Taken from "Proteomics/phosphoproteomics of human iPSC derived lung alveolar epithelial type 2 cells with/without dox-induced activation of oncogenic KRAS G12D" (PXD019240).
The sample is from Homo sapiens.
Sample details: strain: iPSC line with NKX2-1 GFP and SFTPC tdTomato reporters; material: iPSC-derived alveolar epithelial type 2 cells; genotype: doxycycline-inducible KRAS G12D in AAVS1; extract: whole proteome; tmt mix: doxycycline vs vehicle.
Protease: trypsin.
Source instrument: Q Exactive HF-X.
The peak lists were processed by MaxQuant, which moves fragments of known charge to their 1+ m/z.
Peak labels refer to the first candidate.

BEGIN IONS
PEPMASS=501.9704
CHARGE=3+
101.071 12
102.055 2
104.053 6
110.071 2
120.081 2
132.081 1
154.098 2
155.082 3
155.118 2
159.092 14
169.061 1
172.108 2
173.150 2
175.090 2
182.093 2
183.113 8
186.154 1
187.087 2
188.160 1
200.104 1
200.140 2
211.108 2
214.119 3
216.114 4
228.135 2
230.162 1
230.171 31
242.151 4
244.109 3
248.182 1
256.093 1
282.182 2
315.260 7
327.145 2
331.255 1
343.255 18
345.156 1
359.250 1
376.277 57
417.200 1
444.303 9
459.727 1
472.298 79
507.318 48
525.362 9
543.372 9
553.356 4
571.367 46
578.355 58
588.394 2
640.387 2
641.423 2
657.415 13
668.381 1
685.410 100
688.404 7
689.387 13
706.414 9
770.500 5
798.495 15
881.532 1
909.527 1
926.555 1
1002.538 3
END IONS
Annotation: {"y1": 376.277, "y2": 507.318, "y3": 578.355, "y4": 706.414, "b1": 343.255, "b2": 472.298, "b3": 571.367, "b4": 685.410, "b5": 798.495, "b6": 926.555, "y1-NH3": 359.250, "y4-H2O": 688.404, "y4-NH3": 689.387, "b3-H2O": 553.356, "b4-NH3": 668.381, "b6-NH3": 909.527, "a1": 315.260, "a2": 444.303, "a3": 543.372, "a4": 657.415, "a5": 770.500, "internal QA-CO": 172.108, "internal QA": 200.104, "internal NL-CO": 200.140, "internal VN": 214.119, "internal NL": 228.135, "internal LQ": 242.151, "imm Q": 101.071, "imm E": 102.055, "imm M": 104.053, "cleaved tag": 230.171}
Candidate: [TMT6plex]-LEVNLQAMK[TMT6plex]
Estimated confidence: very high
Modifications: a TMT 6/10/11-plex tag on the N-terminus and a TMT 6/10/11-plex tag on K9
Formula: C61[13C]8H120N14[15N]2O18S
Theoretical neutral mass: 1502.8896 Da
Error: -0.2 ppm
Matched intensity: 87%
Bonds covered: 8 of 8
Organism: Homo sapiens
Observed mass: 1502.889 Da